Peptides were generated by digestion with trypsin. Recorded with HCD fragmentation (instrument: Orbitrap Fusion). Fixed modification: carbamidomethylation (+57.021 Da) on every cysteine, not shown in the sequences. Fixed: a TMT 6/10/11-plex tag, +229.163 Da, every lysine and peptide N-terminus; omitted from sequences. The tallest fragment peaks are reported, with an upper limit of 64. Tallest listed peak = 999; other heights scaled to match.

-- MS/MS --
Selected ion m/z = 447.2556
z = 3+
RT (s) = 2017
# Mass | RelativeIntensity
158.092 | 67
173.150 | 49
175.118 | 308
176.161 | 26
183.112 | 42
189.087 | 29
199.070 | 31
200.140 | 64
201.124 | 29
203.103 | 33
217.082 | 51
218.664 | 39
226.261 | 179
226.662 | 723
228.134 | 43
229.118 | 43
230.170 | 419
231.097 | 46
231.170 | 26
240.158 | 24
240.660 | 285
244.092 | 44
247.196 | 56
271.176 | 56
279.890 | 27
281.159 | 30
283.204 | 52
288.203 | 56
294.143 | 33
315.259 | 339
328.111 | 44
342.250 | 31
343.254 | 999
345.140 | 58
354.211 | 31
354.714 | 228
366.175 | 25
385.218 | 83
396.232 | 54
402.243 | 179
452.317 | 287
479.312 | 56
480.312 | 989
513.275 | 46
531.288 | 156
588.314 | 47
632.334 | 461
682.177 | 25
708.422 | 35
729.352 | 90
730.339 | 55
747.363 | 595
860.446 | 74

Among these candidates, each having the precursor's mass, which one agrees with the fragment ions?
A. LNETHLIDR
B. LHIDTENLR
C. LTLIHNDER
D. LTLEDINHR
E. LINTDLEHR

Select B (LHIDTENLR). Count the b and y ions that match: 2 for A, 12 for B, 2 for C, 2 for D and 2 for E.

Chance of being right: 0.99
Explained peaks:
175.118 → y1
288.203 → y2
402.243 → y3
531.288 → y4
632.334 → y5
747.363 → y6
860.446 → y7
343.254 → b1
480.312 → b2
240.660 → b2++
708.422 → b4
354.714 → b4++
158.092 → y1-NH3
271.176 → y2-NH3
385.218 → y3-NH3
513.275 → y4-H2O
729.352 → y6-H2O
730.339 → y6-NH3
396.232 → b5-H2O++
315.259 → a1
452.317 → a2
189.087 → DT-CO internal
199.070 → DT-H2O internal
200.140 → NL-CO internal
201.124 → ID-CO internal
203.103 → TE-CO internal
217.082 → DT internal
228.134 → NL internal
229.118 → ID internal
231.097 → TE internal
244.092 → EN internal
345.140 → TEN internal
366.175 → HID internal
230.170 → cleaved tag